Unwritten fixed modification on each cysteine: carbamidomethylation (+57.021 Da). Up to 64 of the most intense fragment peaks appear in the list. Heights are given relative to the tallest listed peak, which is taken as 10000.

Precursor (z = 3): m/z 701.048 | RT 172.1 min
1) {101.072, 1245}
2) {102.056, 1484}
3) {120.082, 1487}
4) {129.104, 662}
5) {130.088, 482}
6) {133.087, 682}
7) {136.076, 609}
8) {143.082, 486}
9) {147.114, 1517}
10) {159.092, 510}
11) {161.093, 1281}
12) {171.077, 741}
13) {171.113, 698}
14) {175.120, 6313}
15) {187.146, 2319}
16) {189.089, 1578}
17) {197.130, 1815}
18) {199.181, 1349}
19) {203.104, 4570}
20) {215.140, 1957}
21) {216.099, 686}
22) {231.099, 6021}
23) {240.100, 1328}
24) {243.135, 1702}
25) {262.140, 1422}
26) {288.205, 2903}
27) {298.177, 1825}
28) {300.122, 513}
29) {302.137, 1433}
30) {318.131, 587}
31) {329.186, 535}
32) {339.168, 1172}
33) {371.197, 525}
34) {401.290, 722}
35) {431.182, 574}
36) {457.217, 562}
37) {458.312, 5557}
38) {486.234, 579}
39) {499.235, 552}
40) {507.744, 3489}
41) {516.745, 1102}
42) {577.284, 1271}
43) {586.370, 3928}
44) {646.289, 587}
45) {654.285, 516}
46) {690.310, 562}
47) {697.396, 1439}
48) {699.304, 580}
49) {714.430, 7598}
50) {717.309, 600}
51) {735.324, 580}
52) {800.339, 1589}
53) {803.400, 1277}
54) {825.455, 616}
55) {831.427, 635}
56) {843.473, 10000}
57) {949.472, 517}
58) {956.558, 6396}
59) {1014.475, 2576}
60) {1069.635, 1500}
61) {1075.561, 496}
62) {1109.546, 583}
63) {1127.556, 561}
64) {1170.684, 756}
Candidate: TEAENTATLTLLEQQGLIR
Match confidence: high
Modifications: none
Elemental formula: C89H153N25O33
Calculated monoisotopic mass: 2100.1063 Da
Source protein: Phosphoenolpyruvate carboxykinase [GTP], mitochondrial (PCK2, Q16822)
Protein's organism: Homo sapiens
Order taken from the database: T1-E2, N5-A7, T8-L9
Peak annotations:
1) {101.072, 1245} "imm. Q"
2) {102.056, 1484} "imm. E"
3) {120.082, 1487} "?"
4) {129.104, 662} "?"
5) {130.088, 482} "?"
6) {133.087, 682} "?"
7) {136.076, 609} "?"
8) {143.082, 486} "?"
9) {147.114, 1517} "?"
10) {159.092, 510} "?"
11) {161.093, 1281} "?"
12) {171.077, 741} "?"
13) {171.113, 698} "internal GL"
14) {175.120, 6313} "y1"
15) {187.146, 2319} "internal TL-CO"
16) {189.089, 1578} "?"
17) {197.130, 1815} "internal TL-H2O"
18) {199.181, 1349} "?"
19) {203.104, 4570} "a2"
20) {215.140, 1957} "internal TL"
21) {216.099, 686} "internal NT"
22) {231.099, 6021} "b2"
23) {240.100, 1328} "?"
24) {243.135, 1702} "internal LE"
25) {262.140, 1422} "?"
26) {288.205, 2903} "y2"
27) {298.177, 1825} "?"
28) {300.122, 513} "?"
29) {302.137, 1433} "b3"
30) {318.131, 587} "?"
31) {329.186, 535} "?"
32) {339.168, 1172} "?"
33) {371.197, 525} "internal LEQ"
34) {401.290, 722} "y3"
35) {431.182, 574} "b4"
36) {457.217, 562} "?"
37) {458.312, 5557} "y4"
38) {486.234, 579} "?"
39) {499.235, 552} "?"
40) {507.744, 3489} "?"
41) {516.745, 1102} "?"
42) {577.284, 1271} "?"
43) {586.370, 3928} "y5"
44) {646.289, 587} "?"
45) {654.285, 516} "?"
46) {690.310, 562} "?"
47) {697.396, 1439} "y6-NH3"
48) {699.304, 580} "b7-H2O"
49) {714.430, 7598} "y6"
50) {717.309, 600} "b7"
51) {735.324, 580} "?"
52) {800.339, 1589} "?"
53) {803.400, 1277} "?"
54) {825.455, 616} "y7-H2O"
55) {831.427, 635} "?"
56) {843.473, 10000} "y7"
57) {949.472, 517} "?"
58) {956.558, 6396} "y8"
59) {1014.475, 2576} "b10-H2O"
60) {1069.635, 1500} "y9"
61) {1075.561, 496} "?"
62) {1109.546, 583} "?"
63) {1127.556, 561} "b11-H2O"
64) {1170.684, 756} "y10"

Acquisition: Derived from Homo sapiens. Fragmentation | HCD.